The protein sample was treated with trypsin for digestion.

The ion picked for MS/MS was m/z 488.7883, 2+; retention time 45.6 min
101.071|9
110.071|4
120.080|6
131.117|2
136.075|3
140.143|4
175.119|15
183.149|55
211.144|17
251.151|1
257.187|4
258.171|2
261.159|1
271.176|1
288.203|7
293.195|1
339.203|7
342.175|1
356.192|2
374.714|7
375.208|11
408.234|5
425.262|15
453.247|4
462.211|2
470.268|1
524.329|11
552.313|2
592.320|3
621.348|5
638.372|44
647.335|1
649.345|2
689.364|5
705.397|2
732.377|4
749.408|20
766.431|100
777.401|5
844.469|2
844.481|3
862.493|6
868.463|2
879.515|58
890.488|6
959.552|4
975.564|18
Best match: PLQNVHIR
Chance of being right: 99%
Alternative assignments: none
Modifications: none
Molecular formula: C43H73N15O11
Calculated mass: 975.5614 Da
Bond coverage: 7 of 7
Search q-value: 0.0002
Peptide ends: one end was not made by the enzyme
Annotated peaks: 101.071 is Imm-Q, 110.071 is Imm-H, 175.119 is y1, 183.149 is a2, 211.144 is b2, 251.151 is internal-HI, 271.176 is y2-NH3, 288.203 is y2, 339.203 is b3, 342.175 is internal-QNV, 356.192 is internal-LQN, 375.208 is y6-NH3^2+, 408.234 is y3-NH3, 425.262 is y3, 453.247 is b4, 524.329 is y4, 552.313 is b5, 621.348 is y5-NH3, 638.372 is y5, 749.408 is y6-NH3, 766.431 is y6, 862.493 is y7-NH3, 879.515 is y7